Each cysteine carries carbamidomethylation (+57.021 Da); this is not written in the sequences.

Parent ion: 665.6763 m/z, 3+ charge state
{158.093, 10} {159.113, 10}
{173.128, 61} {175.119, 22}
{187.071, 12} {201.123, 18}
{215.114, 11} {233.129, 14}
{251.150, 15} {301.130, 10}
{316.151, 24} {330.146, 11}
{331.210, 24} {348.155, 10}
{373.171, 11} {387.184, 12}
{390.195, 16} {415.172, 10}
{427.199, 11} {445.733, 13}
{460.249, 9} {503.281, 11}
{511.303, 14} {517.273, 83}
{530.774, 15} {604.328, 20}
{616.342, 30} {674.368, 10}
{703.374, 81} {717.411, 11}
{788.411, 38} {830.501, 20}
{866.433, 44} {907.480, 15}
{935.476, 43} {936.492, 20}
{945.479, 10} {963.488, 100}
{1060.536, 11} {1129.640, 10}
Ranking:
1) FLLHYNFPPYSVGEVGR | 99%
PTMs: none | Error: +1.0 ppm | Share of listed intensity explained: 71% | Cleavages seen: 12 of 16 | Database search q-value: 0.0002 | Precursor neutral mass: 1994.007 Da
Explained peaks:
{158.093, 10}(y1-NH3) {159.113, 10}(?)
{173.128, 61}(?) {175.119, 22}(y1)
{187.071, 12}(int. GE) {201.123, 18}(?)
{215.114, 11}(y2-NH3) {233.129, 14}(?)
{251.150, 15}(int. LH) {301.130, 10}(int. HY)
{316.151, 24}(?) {330.146, 11}(int. PYS-H2O)
{331.210, 24}(y3) {348.155, 10}(int. PYS)
{373.171, 11}(int. SVGE) {387.184, 12}(?)
{390.195, 16}(?) {415.172, 10}(int. HYN)
{427.199, 11}(?) {445.733, 13}(?)
{460.249, 9}(y4) {503.281, 11}(?)
{511.303, 14}(b4) {517.273, 83}(y5)
{530.774, 15}(y10++) {604.328, 20}(?)
{616.342, 30}(y6) {674.368, 10}(b5)
{703.374, 81}(y7) {717.411, 11}(?)
{788.411, 38}(b6) {830.501, 20}(?)
{866.433, 44}(y8) {907.480, 15}(a7)
{935.476, 43}(b7) {936.492, 20}(?)
{945.479, 10}(y9-H2O) {963.488, 100}(y9)
{1060.536, 11}(y10) {1129.640, 10}(?)

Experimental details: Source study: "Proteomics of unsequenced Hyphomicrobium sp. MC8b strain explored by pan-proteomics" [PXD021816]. Organism(s): Hyphomicrobium sp. MC8b. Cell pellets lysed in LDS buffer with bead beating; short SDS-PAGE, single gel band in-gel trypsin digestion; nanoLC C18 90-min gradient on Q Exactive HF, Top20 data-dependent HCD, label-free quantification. Sample conditions: strain: MC8b; material: cells; medium: mineral minimal medium; time: exponential phase; genome: PRJEB40967. Digested with trypsin. The peptides were measured on Q Exactive HF.